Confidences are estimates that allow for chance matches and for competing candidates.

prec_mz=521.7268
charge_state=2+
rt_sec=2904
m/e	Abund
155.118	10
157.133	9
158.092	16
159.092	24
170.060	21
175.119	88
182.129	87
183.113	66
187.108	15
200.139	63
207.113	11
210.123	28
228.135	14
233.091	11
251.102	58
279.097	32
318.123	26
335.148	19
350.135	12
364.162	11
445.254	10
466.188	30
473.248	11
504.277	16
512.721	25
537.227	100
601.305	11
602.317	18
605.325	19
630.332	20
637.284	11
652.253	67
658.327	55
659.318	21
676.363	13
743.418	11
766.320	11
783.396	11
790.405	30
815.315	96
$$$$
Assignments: 158.092 is y1-NH3 | 175.119 is y1 | 200.139 is a2 | 210.123 is b2-H2O | 228.135 is b2 | 251.102 is int YD-CO | 279.097 is int YD | 318.123 is y2-NH3 | 335.148 is y2 | 350.135 is int YDA | 466.188 is y3 | 512.721 is prec-H2O²⁺ | 537.227 is y4 | 652.253 is y5 | 815.315 is y6
Interpretation: QVYDAMC[Carbamidomethyl]R (high, 99%)
Modifications: carbamidomethylation on C7
Calculated monoisotopic mass: 1041.4372 Da
Intensity explained: 56%
Backbone bonds with an ion: 6 of 7
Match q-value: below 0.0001
Source protein: Lipase, putative (SPO3002, Q5LP48)
Location: 36-43
Order not shown by the fragments: Q1-V2
Looks chimeric with: SRASAQGINATTLDR/3 at m/z 520.94, with 473.248 is b5 | 504.277 is y4 | 601.305 is b6 | 605.325 is y5 | 658.327 is b7 | 676.363 is y6 | 790.405 is y7

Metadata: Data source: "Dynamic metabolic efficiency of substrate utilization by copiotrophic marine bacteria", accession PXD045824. The study's record names Alteromonas macleodii and Ruegeria pomeroyi DSS-3. Recorded for this sample: strain: DSS-3; material: cells; medium: glucose + acetate. The enzyme used for digestion was trypsin. Note that the instrument was Orbitrap Fusion.